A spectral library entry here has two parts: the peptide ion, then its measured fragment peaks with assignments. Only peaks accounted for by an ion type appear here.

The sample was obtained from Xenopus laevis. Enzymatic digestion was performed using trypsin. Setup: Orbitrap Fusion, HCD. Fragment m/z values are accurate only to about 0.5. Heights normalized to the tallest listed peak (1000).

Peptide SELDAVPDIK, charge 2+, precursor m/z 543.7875
129.10 / 560 <y1-H2O>
147.11 / 350 <y1>
189.04 / 669 <a2>
217.08 / 823 <b2>
260.17 / 545 <y2>
312.19 / 113 <b3-H2O>
330.09 / 127 <b3>
454.21 / 102 <y4-H2O>
472.22 / 1000 <y4>
473.22 / 257 <y4 isotope>
516.22 / 120 <b5>
571.37 / 208 <y5>
642.29 / 269 <y6>
643.32 / 112 <y6 isotope>
757.33 / 429 <y7>
758.41 / 252 <y7 isotope>
870.51 / 226 <y8>
Conf.: high, 99%

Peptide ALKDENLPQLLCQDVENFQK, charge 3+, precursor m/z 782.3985
120.22 / 252 <F immonium>
129.15 / 827 <y1-H2O>
147.07 / 377 <y1>
258.12 / 307 <y2-NH3>
428.21 / 285 <b4>
536.35 / 419 <y4>
557.39 / 334 <b5>
561.91 / 307 <b10++>
665.26 / 459 <y5>
879.30 / 470 <y7>
1007.53 / 411 <y8>
1009.52 / 589 <b9>
1110.44 / 1000 <y9>
1223.49 / 486 <y10>
Conf.: high, 98%

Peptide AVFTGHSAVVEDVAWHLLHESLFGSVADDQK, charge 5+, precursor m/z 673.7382
129.06 / 165 <y1-H2O>
143.07 / 1000 <a2>
159.10 / 239 <W immonium>
171.05 / 287 <b2>
257.14 / 131 <y2-H2O>
258.11 / 232 <y2-NH3>
275.15 / 164 <y2>
390.22 / 58 <y3>
505.18 / 157 <y4>
576.24 / 422 <y5>
577.23 / 99 <y5 isotope>
700.35 / 493 <b7>
762.64 / 197 <b21+++>
799.47 / 155 <y21+++>
819.35 / 384 <y8>
820.31 / 144 <y8 isotope>
966.39 / 236 <y9>
1134.21 / 53 <y20++>
1166.53 / 73 <y11>
1213.61 / 80 <b12>
1214.58 / 71 <b12 isotope>
Conf.: high, 98%

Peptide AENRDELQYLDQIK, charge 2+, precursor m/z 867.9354
129.08 / 418 <y1-H2O>
136.06 / 535 <Y immonium>
147.04 / 520 <y1>
260.17 / 318 <y2>
370.19 / 258 <y3-H2O>
371.22 / 290 <y3-NH3>
388.19 / 332 <y3>
471.36 / 136 <b4>
503.31 / 410 <y4>
560.34 / 321 <b9++>
586.40 / 210 <b5>
616.42 / 419 <y5>
715.32 / 238 <b6>
768.35 / 508 <y12++>
779.57 / 281 <y6>
828.26 / 392 <b7>
859.19 / 202 <prec-H2O++>
956.41 / 824 <b8>
957.40 / 350 <b8 isotope>
1091.52 / 181 <a9>
1119.51 / 479 <b9>
1120.50 / 340 <b9 isotope>
1204.61 / 228 <a10>
1232.64 / 310 <b10>
1233.67 / 241 <b10 isotope>
1347.59 / 1000 <b11>
1348.58 / 884 <b11 isotope>
1475.70 / 553 <b12>
1476.61 / 495 <b12 isotope>
1560.75 / 159 <a13>
1588.69 / 139 <b13>
Conf.: high, 99%

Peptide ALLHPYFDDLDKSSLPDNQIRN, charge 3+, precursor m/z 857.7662
136.08 / 72 <Y immonium>
157.03 / 153 <a2>
185.17 / 275 <b2>
402.26 / 90 <y3>
407.22 / 477 <a4>
428.76 / 261 <y7++>
435.22 / 628 <b4>
436.24 / 122 <b4 isotope>
530.11 / 75 <y4>
636.36 / 112 <y11++>
644.35 / 522 <y5>
645.44 / 137 <y5 isotope>
750.45 / 162 <y13++>
758.46 / 145 <b13++>
759.30 / 199 <y6>
839.38 / 204 <y7-NH3>
852.01 / 215 <prec-H2O+++>
969.48 / 187 <y8>
970.48 / 122 <y8 isotope>
1056.50 / 339 <y9>
1057.45 / 223 <y9 isotope>
1069.25 / 1000 <y18++>
1143.53 / 529 <y10>
1144.64 / 276 <y10 isotope>
1185.58 / 125 <b10>
1271.65 / 82 <y11>
1300.54 / 291 <b11>
1386.63 / 107 <y12>
Conf.: high, 99%